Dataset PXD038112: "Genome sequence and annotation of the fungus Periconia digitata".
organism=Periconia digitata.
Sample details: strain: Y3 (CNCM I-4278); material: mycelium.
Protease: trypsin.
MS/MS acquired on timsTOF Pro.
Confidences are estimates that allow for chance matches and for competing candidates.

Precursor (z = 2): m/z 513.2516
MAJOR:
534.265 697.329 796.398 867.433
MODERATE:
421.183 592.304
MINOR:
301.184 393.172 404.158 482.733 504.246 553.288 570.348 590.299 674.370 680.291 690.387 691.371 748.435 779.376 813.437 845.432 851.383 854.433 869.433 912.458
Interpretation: GTAVYLMDR, probability 99%
Formula: C44H72N12O14S
Error: -12.2 ppm
Share of listed intensity explained: 87%
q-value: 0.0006
Species: Periconia digitata
Order taken from the database: G1-T2, M7-D8
Assignments:
404.158 y_3-NH3
421.183 y_3
504.246 precursor-H2O^2
534.265 y_4
697.329 y_5
779.376 y_6-NH3
796.398 y_6
851.383 b_8
867.433 y_7